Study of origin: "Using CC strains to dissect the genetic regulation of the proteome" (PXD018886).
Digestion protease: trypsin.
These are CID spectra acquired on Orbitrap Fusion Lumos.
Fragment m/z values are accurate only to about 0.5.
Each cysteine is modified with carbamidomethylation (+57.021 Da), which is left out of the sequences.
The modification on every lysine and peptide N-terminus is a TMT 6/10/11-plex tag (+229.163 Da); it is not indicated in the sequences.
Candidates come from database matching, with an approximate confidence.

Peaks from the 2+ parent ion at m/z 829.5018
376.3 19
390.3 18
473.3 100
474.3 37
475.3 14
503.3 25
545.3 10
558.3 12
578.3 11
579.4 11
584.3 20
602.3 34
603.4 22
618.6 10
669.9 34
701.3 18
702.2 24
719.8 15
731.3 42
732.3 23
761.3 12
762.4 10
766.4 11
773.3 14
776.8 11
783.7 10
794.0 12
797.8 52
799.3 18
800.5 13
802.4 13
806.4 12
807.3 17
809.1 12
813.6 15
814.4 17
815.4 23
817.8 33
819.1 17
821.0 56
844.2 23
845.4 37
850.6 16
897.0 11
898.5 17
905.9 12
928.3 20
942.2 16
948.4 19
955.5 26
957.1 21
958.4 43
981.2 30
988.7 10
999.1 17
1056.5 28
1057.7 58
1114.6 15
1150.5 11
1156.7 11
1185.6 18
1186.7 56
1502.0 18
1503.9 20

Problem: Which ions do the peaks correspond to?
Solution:
- y1, 376.3
- y2, 473.3
- y2 iso1, 474.3
- b2, 503.3
- y8²⁺, 578.3
- b3-H2O or y3-H2O, 584.3
- y3 or b3, 602.3
- y4, 701.3
- b4, 731.3
- b4 iso1, 732.3
- y5, 814.4
- b7 or y7, 1056.5
- b8, 1185.6

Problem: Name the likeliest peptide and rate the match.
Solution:
- CIVEILVEPK: very strong, 99%

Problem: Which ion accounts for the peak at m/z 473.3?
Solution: The m/z 473.3 peak is y2, meaning the last 2 residues (PK), charge 1+.

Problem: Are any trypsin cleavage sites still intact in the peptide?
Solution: Missed sites: 0.